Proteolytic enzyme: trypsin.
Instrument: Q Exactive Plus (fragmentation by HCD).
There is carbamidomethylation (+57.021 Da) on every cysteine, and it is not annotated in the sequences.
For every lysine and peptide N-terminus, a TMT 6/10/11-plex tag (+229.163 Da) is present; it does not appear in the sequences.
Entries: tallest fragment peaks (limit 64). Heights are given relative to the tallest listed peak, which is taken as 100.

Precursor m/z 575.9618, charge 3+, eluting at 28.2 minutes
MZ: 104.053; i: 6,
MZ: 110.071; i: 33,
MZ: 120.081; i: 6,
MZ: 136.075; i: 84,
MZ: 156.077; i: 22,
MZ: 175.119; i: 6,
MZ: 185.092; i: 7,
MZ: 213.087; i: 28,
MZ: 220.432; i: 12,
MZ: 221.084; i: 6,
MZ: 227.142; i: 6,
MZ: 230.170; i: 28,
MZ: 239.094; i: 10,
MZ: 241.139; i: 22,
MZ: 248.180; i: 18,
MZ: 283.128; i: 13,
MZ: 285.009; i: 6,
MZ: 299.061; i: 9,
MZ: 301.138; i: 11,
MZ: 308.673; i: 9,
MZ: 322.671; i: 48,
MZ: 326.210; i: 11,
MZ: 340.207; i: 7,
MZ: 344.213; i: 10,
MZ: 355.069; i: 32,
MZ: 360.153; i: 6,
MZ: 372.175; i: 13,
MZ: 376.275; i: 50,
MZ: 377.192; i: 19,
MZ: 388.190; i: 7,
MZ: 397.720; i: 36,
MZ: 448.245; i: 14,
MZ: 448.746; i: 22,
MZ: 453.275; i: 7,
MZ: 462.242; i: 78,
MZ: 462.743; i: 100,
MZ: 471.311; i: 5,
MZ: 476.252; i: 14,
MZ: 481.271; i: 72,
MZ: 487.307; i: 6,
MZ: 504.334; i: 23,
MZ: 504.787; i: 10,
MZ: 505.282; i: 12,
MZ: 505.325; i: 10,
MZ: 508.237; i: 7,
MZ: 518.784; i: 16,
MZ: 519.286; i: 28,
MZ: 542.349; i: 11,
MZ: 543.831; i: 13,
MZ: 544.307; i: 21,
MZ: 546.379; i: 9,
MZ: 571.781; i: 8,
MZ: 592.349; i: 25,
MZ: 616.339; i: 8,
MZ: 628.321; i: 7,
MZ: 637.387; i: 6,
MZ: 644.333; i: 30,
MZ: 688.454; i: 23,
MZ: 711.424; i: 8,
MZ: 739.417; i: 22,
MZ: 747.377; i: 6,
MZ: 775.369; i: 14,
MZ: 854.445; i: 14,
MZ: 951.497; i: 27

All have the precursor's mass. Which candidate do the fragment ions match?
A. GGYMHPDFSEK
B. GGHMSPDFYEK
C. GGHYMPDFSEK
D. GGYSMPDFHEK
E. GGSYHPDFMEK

C fits best. Match counts for b and y ions: 10 for A, 5 for B, 13 for C, 3 for D and 3 for E.

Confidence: 99%
Ions assigned: imm M = 104.053, imm H = 110.071, imm F = 120.081, imm Y = 136.075, int PD-28 = 185.092, int PD = 213.087, intact tag = 230.170, b(3)^2 = 241.139, b(4)^2 = 322.671, b(2) = 344.213, int PDF = 360.153, y(1) = 376.275, b(5)^2 = 388.190, a(3) = 453.275, y(6)^2 = 476.252, b(3) = 481.271, y(2)-18 = 487.307, y(3) = 592.349, a(4) = 616.339, b(4) = 644.333, y(4) = 739.417, a(5) = 747.377, b(5) = 775.369, y(5) = 854.445, y(6) = 951.497